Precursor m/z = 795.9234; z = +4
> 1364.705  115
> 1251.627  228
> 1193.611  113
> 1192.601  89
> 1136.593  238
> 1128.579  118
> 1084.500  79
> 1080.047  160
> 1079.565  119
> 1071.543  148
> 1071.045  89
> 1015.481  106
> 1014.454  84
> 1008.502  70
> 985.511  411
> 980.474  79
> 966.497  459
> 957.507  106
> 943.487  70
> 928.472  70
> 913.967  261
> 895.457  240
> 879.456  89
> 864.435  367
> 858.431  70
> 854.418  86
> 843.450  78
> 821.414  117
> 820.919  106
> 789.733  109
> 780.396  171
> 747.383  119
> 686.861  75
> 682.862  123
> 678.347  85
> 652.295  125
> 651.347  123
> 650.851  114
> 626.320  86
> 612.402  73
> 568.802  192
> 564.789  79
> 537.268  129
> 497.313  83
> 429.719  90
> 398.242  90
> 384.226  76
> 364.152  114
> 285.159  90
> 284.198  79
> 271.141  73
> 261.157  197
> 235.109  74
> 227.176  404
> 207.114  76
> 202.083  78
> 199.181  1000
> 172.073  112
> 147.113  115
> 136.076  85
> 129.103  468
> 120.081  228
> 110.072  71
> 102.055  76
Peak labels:
147.113 y1 +K
261.157 y2 +N
537.268 y4 +FE
652.295 y5 +D
780.396 y6 +K
879.456 y7 +V
966.497 y8 +S
1079.565 y9 +I
1136.593 y10 +G
568.802 y10++
1251.627 y11 +D
626.320 y11++
1364.705 y12 +L
682.862 y12++
747.383 y13++ +E
820.919 y14++ +F
864.435 y15++ +S
913.967 y16++ +V
1071.045 y19++ +SNI
1192.601 y21++ +DK
895.457 y24+++ +SNV
928.472 y25+++ +V
985.511 y27+++ +GN
227.176 b2 +LL
284.198 b3 +G
398.242 b4 +N
497.313 b5 +V
129.103 y1-H2O
199.181 a2
172.073 internal-GN
202.083 internal-SN
207.114 internal-SF-CO
235.109 internal-SF
271.141 internal-GNV
285.159 internal-LGN
364.152 internal-SFE
384.226 internal-LGNV
102.055 imm. E
120.081 imm. F
821.414 y14++ 13C
1071.543 y19++ 13C
Putative peptide: LLGNVSNVDKSNIVSFELDGISVKDFENK [99%]
Mods: none; Theoretical neutral mass: 3179.6350 Da; Error: +9.3 ppm; Intensity explained: 78%; Bonds covered: 21 of 28; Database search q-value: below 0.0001; Neutral mass: 3179.664 Da

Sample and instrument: The study covers Nitratidesulfovibrio vulgaris str. Hildenborough and Methanococcus maripaludis S2. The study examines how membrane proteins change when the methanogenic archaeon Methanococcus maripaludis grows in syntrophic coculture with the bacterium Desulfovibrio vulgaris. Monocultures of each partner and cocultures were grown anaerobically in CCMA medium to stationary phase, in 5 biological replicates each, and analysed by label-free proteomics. Sample conditions: material: whole cells; medium: CCMA medium, anaerobic, 37 °C; time: stationary phase. Protein digestion was performed with trypsin. The instrument was Orbitrap Exploris 480, and the fragmentation method was HCD.